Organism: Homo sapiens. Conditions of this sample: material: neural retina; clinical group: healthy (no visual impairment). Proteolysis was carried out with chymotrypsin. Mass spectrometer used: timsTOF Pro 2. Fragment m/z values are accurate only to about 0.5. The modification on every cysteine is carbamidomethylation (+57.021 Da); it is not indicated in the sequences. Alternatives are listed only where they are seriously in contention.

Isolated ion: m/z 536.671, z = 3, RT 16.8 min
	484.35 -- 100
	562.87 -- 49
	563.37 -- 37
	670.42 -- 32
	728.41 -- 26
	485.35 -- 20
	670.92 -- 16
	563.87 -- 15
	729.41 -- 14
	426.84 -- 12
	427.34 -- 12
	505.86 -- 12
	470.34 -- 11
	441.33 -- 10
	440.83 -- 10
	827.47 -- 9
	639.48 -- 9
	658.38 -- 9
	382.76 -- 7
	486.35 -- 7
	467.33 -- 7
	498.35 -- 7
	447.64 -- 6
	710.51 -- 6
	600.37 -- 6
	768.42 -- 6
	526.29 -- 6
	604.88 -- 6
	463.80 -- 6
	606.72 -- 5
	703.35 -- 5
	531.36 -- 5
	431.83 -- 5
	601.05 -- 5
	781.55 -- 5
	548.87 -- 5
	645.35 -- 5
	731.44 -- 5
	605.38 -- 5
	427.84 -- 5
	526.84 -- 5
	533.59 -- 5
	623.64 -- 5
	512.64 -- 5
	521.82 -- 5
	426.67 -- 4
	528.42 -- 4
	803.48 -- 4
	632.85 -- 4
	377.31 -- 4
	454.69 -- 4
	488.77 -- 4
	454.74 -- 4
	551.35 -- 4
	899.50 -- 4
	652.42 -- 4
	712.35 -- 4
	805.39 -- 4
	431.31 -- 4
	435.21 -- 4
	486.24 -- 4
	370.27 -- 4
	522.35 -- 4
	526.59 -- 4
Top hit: LRKIKAAVEDPRVL
Confidence: high, 99%
Other possibilities: none close
Mods: none
Chemical formula: C72H130N22O19
Monoisotopic mass: 1606.9883 Da
Intensity explained: 36%
Taxon: Homo sapiens
Peak annotations: 440.83 b8²⁺ or y8-H2O²⁺; 484.35 y4; 562.87 b10²⁺; 639.48 b5; 710.51 b6; 728.41 y6; 729.41 y6+i; 781.55 b7; 827.47 y7